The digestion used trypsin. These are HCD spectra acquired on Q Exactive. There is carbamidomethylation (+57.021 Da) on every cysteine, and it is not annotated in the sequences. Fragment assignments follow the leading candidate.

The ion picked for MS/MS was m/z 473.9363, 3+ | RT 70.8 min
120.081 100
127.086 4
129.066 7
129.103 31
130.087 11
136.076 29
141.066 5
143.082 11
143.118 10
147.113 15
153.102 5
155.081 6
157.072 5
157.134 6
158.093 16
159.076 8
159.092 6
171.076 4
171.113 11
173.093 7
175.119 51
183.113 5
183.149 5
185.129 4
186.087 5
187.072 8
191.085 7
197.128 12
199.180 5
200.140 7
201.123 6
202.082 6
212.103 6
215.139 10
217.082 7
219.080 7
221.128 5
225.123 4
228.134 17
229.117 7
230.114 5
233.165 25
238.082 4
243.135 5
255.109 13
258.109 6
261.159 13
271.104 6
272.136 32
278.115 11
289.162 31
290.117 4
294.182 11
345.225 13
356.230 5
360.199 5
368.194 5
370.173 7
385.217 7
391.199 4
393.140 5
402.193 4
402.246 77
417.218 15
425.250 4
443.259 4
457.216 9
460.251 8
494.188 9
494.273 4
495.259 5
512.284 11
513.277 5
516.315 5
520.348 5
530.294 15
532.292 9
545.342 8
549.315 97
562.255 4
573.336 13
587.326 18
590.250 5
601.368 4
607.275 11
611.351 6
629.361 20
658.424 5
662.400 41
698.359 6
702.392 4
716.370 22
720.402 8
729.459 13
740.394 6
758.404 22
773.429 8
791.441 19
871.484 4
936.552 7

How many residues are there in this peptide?
A total of 12 residues.

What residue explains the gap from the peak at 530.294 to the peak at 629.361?
Peak-to-peak difference 99.067; matches valine (V), residue mass 99.068.

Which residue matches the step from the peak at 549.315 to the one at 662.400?
They sit 113.085 apart, and that matches leucine or isoleucine (L/I) (residue mass 113.084).

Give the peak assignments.
imm F = 120.081, y4 = 549.315, y3 = 402.246, y1 = 175.119, y5 = 662.400, y2-NH3 = 272.136, y2 = 289.162, LF-CO internal = 233.165, b7 = 758.404, b6 = 629.361, y6 = 791.441, LN internal = 228.134, y1-NH3 = 158.093, b5 = 530.294, LF internal = 261.159, b5-H2O = 512.284, EL-CO internal = 215.139, y4-NH3 = 532.292, y6-H2O = 773.429, y3-NH3 = 385.217, VE internal = 229.117, LN-CO internal = 200.140, VE-CO internal = 201.123, NS internal = 202.082, b6-H2O = 611.351, b7-H2O = 740.394, b3 = 356.230, EL internal = 243.135, EL-H2O internal = 225.123, b8 = 871.484, a6 = 601.368, b4-H2O = 425.250, b4 = 443.259

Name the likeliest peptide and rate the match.
KLNSSVELFLNR
ID confidence: 0.99
Other candidates: none

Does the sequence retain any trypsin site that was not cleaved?
1, C-terminal to K1.

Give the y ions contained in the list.
y1, y2, y3, y4, y5 and y6.

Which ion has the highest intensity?
The ion imm F accounts for m/z 120.081: the immonium ion of phenylalanine.